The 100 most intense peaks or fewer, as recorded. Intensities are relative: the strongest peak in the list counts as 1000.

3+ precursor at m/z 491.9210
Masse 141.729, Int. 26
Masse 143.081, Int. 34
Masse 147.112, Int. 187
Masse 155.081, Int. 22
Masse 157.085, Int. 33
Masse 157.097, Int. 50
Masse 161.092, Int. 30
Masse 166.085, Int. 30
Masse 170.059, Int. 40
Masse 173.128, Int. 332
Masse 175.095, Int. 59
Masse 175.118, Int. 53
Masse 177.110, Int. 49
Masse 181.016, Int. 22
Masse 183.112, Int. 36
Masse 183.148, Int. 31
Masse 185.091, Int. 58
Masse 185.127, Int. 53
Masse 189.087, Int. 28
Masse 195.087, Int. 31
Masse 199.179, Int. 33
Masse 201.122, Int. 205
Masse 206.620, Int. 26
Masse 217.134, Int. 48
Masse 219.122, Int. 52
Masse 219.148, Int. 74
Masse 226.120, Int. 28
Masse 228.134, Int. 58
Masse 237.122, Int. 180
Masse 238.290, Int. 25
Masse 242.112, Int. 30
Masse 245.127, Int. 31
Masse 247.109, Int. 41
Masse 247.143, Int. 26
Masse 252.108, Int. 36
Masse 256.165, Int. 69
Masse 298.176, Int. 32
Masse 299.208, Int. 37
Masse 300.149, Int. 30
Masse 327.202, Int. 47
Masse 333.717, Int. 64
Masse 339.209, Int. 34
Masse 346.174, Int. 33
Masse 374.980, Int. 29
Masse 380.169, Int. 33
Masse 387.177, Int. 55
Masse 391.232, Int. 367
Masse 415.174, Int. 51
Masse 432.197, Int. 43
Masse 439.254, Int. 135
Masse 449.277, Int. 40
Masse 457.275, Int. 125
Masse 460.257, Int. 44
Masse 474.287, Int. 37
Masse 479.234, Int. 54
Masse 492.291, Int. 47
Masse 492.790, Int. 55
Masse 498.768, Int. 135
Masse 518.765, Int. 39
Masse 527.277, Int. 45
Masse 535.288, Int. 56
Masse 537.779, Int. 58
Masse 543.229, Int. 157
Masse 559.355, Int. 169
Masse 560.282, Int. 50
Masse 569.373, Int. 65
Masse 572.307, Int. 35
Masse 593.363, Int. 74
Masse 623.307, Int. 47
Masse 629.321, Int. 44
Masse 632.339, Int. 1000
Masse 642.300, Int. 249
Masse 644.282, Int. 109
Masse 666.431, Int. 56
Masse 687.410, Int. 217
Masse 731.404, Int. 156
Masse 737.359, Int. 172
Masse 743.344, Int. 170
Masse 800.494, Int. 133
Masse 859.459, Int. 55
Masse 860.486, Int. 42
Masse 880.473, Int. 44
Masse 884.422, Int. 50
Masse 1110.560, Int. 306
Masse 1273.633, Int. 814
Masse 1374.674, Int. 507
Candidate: VTYGGHQVPGSPFK, probability 99%
Formula: C68H100N18O19
Precursor mass error: -0.0 ppm
Explained intensity: 57%
Cleavages seen: 11 of 13
Protein: Filamin-A (FLNA, P21333)
Location: 1426-1439
Organism: Homo sapiens
Termini: one end was not made by the enzyme
Stretches of unproven order: G10-S11, P12-F13
Annotation:
m/z 632.34: y6
m/z 1273.63: y12
m/z 1374.67: y13
m/z 391.23: y3
m/z 173.13: a2
m/z 1110.56: y11
m/z 201.12: b2
m/z 147.11: y1
m/z 743.34: b7
m/z 731.40: y7
m/z 498.77: y9++
m/z 228.13: int. QV
m/z 185.09: int. SP
m/z 535.29: y5
m/z 859.46: y8
m/z 415.17: int. YGGH
m/z 157.10: int. SP-CO
m/z 217.13: int. PF-CO
m/z 527.28: y10++
m/z 460.26: y4-H2O
m/z 518.77: y10-NH3++
m/z 252.11: int. GGH
m/z 183.11: b2-H2O
m/z 346.17: b3-H2O
m/z 195.09: int. GH
m/z 245.13: int. PF
m/z 242.11: int. PGS
m/z 155.08: int. PG

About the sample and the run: Sample organism: Homo sapiens. Sample details: strain: HCT116; material: cells; treatment: doxorubicin and biotin; dose: doxorubicin 1 µM; biotin 50 µM; time: 24 h; medium: McCoy's 5A with dialyzed FBS; extract: streptavidin enrichment of biotinylated proteins. Protease used: trypsin. The instrument was Q Exactive. Charge deconvolution was applied to those fragments whose charge was readable.